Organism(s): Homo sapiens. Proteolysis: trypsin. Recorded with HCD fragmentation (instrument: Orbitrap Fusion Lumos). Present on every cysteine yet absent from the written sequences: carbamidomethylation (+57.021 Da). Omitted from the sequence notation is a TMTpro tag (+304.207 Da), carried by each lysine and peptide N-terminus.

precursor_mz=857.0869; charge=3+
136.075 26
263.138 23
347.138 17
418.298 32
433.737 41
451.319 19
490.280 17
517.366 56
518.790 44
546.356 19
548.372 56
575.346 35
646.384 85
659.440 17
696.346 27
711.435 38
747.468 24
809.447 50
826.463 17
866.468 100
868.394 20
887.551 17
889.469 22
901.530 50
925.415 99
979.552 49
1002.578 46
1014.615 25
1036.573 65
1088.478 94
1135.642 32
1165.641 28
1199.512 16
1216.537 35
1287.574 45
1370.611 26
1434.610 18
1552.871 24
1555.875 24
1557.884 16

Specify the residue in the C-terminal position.
Phenylalanine (F).

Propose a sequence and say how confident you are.
QAAAYGLGVM[Oxidation]AQYGGDNYRPF
Assignment confidence: 0.99

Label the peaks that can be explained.
136.075 [immonium Y] | 263.138 [y2] | 347.138 [M[Oxidation]AQ internal] | 575.346 [b3] | 646.384 [b4] | 696.346 [y5] | 809.447 [b5] | 866.468 [b6] | 868.394 [y7] | 925.415 [y8] | 979.552 [b7] | 1036.573 [b8] | 1088.478 [y9] | 1135.642 [b9] | 1199.512 [y10-17] | 1216.537 [y10] | 1287.574 [y11] | 1370.611 [y12-64] | 1434.610 [y12]

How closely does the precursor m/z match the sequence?
Expected m/z 857.0870; deviation -0.1 ppm.

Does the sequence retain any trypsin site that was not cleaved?
Zero missed sites.

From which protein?
Importin-5 (IPO5, O00410), residues 923 to 943.